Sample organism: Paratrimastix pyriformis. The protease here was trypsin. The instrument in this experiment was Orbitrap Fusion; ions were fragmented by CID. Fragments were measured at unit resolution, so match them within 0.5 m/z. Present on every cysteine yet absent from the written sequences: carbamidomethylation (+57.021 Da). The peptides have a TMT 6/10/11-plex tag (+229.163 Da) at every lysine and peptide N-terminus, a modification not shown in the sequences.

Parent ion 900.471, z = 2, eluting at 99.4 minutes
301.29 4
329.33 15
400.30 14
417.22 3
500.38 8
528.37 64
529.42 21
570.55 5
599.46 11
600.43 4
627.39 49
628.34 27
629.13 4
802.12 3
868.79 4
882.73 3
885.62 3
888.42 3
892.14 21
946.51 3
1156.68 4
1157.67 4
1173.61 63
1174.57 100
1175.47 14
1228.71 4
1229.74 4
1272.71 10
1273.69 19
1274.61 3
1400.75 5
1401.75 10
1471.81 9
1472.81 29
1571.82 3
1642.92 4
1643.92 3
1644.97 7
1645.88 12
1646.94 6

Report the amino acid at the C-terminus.
Arginine (R).

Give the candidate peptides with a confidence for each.
VAQVPMGSSAAFYSR, secure

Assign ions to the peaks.
888.42 is y(8), 1173.61 is y(11), 1272.71 is y(12), 1400.75 is y(13), 1471.81 is y(14), 329.33 is b(1), 400.30 is b(2), 528.37 is b(3), 627.39 is b(4), 1157.67 is b(10), 1228.71 is b(11), 1156.68 is y(11)-NH3, 301.29 is a(1), 500.38 is a(3), 599.46 is a(4), 529.42 is b(3) isotope, 1229.74 is b(11) isotope

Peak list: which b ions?
b1, b2, b3, b4, b10 and b11.

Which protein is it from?
Coatomer subunit alpha (CopA) (PAPYR_4014, A0ABQ8UL54), residues 406 to 420.

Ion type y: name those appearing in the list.
y8, y11, y12, y13 and y14.

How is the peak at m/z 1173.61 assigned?
mz=1173.61; ion=y(11); description=the last 11 residues (PMGSSAAFYSR), charge 1+